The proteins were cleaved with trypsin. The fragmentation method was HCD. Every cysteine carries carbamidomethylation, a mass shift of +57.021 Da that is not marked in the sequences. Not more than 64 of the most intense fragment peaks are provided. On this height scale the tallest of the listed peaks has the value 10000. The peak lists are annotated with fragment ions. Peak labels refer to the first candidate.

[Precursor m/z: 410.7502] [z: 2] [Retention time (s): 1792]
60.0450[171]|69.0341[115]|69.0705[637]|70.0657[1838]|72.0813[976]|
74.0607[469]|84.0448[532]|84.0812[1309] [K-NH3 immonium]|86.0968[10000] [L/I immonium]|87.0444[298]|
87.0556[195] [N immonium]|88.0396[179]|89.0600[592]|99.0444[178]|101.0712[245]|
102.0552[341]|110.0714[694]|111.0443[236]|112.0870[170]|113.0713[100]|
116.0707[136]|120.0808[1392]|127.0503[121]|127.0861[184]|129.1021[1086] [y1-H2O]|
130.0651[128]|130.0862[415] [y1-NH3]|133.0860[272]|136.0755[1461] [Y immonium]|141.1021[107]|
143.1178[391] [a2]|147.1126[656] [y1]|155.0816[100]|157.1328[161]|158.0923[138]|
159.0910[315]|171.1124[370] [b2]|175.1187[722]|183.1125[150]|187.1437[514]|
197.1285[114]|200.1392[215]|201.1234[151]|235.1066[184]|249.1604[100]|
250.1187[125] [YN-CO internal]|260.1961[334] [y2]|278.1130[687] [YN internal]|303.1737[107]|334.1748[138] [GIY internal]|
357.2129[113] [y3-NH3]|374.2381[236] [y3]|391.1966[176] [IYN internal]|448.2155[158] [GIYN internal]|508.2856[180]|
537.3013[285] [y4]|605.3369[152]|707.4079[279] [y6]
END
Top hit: IGIYNIK [99%]
Modifications: none; Precursor mass error: +0.5 ppm; Matched intensity: 58%; Measured neutral mass: 819.486 Da; Order not shown by the fragments: none